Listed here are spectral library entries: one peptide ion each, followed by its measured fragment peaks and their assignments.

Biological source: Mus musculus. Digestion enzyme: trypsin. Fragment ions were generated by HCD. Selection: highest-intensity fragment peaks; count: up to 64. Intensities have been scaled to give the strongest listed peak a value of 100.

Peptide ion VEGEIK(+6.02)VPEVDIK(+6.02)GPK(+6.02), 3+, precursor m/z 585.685
x = 102.055, rel_int = 25, annotation = imm E
x = 110.072, rel_int = 19
x = 120.081, rel_int = 48
x = 129.066, rel_int = 7
x = 129.102, rel_int = 28
x = 133.043, rel_int = 6
x = 135.122, rel_int = 100, annotation = y_1-H2O
x = 136.076, rel_int = 34
x = 147.113, rel_int = 8
x = 153.133, rel_int = 8, annotation = y_1
x = 173.128, rel_int = 5
x = 175.119, rel_int = 9
x = 182.081, rel_int = 5
x = 183.113, rel_int = 9
x = 183.149, rel_int = 6
x = 187.071, rel_int = 9
x = 187.144, rel_int = 7
x = 199.180, rel_int = 6
x = 200.139, rel_int = 8
x = 201.123, rel_int = 78, annotation = a_2
x = 212.103, rel_int = 5
x = 215.139, rel_int = 9
x = 227.102, rel_int = 9
x = 229.118, rel_int = 33, annotation = b_2
x = 229.154, rel_int = 8
x = 232.175, rel_int = 9, annotation = y_2-H2O
x = 240.098, rel_int = 14
x = 243.134, rel_int = 5
x = 248.206, rel_int = 25
x = 250.185, rel_int = 6, annotation = y_2
x = 258.108, rel_int = 11
x = 262.186, rel_int = 5
x = 286.139, rel_int = 6, annotation = b_3
x = 300.155, rel_int = 7, annotation = int. GEI
x = 305.569, rel_int = 7
x = 307.207, rel_int = 19, annotation = y_3
x = 316.114, rel_int = 12, annotation = int. EGE
x = 329.149, rel_int = 9
x = 347.274, rel_int = 6, annotation = int. IK(+6.02)V
x = 376.186, rel_int = 9
x = 415.182, rel_int = 5, annotation = b_4
x = 434.271, rel_int = 6, annotation = int. GEIK(+6.02)
x = 441.196, rel_int = 7, annotation = int. PEVD
x = 441.322, rel_int = 12, annotation = y_4
x = 473.239, rel_int = 8
x = 497.802, rel_int = 18, annotation = y_9^2
x = 502.303, rel_int = 8
x = 515.329, rel_int = 7
x = 533.339, rel_int = 26
x = 543.288, rel_int = 12
x = 553.807, rel_int = 8
x = 554.283, rel_int = 6, annotation = int. PEVDI
x = 554.406, rel_int = 13, annotation = y_5
x = 644.370, rel_int = 9, annotation = b_6-H2O
x = 662.381, rel_int = 10, annotation = b_6
x = 669.433, rel_int = 12, annotation = y_6
x = 688.398, rel_int = 6, annotation = int. PEVDIK(+6.02)
x = 763.967, rel_int = 9, annotation = y_14^2
x = 768.503, rel_int = 11, annotation = y_7
x = 828.490, rel_int = 9, annotation = y_15^2
x = 897.545, rel_int = 5, annotation = y_8
x = 994.596, rel_int = 80, annotation = y_9
x = 1014.499, rel_int = 9
x = 1093.664, rel_int = 16, annotation = y_10
Posterior probability: 0.99